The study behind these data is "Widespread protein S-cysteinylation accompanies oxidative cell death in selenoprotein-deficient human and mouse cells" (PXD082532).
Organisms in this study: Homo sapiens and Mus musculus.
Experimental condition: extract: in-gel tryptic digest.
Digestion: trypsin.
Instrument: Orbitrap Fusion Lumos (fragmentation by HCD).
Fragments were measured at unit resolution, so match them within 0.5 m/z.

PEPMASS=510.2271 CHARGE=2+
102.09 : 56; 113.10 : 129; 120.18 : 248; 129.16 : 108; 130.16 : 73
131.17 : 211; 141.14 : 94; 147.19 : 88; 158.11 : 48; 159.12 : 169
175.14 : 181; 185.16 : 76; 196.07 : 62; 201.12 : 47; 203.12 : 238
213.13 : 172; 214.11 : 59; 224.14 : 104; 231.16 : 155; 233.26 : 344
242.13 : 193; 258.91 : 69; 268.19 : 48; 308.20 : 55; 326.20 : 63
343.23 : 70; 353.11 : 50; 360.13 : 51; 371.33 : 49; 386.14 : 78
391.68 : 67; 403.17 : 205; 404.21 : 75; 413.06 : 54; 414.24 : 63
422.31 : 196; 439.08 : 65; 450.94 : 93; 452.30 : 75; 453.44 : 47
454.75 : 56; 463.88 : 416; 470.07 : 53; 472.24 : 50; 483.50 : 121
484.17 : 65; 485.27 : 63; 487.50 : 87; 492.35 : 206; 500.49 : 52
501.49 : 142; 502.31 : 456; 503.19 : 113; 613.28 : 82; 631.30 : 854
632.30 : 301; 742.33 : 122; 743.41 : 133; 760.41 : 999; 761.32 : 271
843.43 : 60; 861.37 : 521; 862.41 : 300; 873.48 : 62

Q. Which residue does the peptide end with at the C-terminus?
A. R (arginine).

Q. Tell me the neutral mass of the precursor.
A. 1018.440 Da, obtained as 2 × (m/z − 1.00728).

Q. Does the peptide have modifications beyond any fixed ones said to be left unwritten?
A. Yes, record N-ethylmaleimide on C7.

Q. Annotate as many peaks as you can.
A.
| m/z | ion |
|---|---|
| 175.14 | y(1) |
| 403.17 | y(2) |
| 502.31 | y(3) |
| 631.30 | y(4) |
| 760.41 | y(5) |
| 861.37 | y(6) |
| 159.12 | b(2) |
| 158.11 | y(1)-NH3 |
| 386.14 | y(2)-NH3 |
| 484.17 | y(3)-H2O |
| 613.28 | y(4)-H2O |
| 742.33 | y(5)-H2O |
| 743.41 | y(5)-NH3 |
| 843.43 | y(6)-H2O |
| 422.31 | y(6)-H2O++ |
| 141.14 | b(2)-H2O |
| 242.13 | b(3)-H2O |
| 131.17 | a(2) |
| 501.49 | prec-H2O++ |
| 404.21 | y(2) M+1 |
| 503.19 | y(3) M+1 |
| 632.30 | y(4) M+1 |
| 761.32 | y(5) M+1 |
| 862.41 | y(6) M+1 |

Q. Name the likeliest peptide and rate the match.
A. GTTEEVC(+125.05)R
Certainty: near certain

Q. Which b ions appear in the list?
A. b2.

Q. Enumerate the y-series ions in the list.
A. y1, y2, y3, y4, y5 and y6.

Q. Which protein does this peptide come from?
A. Eukaryotic translation initiation factor 3 subunit C-like protein (EIF3CL, B5ME19, Homo sapiens), residues 495 to 502 (other genes whose proteins hold it: 1).

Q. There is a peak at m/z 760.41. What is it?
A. Ion: y(5). m/z: 760.41. Corresponds to the last 5 residues (EEVCR), charge 1+.